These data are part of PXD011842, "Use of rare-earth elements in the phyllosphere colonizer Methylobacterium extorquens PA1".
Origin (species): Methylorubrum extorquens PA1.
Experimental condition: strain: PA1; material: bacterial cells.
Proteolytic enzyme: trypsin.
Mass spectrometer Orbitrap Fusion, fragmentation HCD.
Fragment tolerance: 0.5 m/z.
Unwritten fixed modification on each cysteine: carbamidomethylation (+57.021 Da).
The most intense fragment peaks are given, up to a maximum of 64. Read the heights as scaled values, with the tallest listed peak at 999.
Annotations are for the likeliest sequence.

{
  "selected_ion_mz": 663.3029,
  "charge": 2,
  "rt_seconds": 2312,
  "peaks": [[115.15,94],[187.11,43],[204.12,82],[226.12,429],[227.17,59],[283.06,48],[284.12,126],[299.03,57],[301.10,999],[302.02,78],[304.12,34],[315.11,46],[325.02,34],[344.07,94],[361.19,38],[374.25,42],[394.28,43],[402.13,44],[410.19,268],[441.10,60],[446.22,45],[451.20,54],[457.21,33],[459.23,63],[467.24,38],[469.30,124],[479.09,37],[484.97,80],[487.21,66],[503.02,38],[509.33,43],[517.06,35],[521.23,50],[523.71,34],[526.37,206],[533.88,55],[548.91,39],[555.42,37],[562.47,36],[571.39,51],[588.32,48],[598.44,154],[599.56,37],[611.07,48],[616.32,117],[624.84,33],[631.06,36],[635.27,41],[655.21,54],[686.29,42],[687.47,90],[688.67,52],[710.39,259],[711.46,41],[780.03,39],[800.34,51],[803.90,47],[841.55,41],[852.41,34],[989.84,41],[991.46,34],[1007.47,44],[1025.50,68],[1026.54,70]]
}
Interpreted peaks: y2 +QG = 204.12, y3 +P = 301.10, y5 +PQ = 526.37, y7 +PS = 710.39, b5 = 374.25, b6 +L = 487.21, b7 +E = 616.32, b9 +PS = 800.34, b11 +PQ = 1025.50, y2-NH3 = 187.11, y3-NH3 = 284.12, y5-NH3 = 509.33, y10-H2O = 991.46, b6-H2O = 469.30, b11-H2O = 1007.47, a6 = 459.23, a7 = 588.32, y7+i = 711.46
Putative peptide: GSDGGLEPSPQPQG (prob. 0.90)
Chemical formula: C54H84N16O23; Calculated monoisotopic mass: 1324.5895 Da; Precursor error: +1.3 ppm; Matched intensity: 45%; Cleavages seen: 6 of 13; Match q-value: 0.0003; Protein: ATP-dependent zinc metalloprotease FtsH (ftsH, A0A1S1P8X0); Stretches of unproven order: G1-G5, P8-S9, P10-Q11, Q13-G14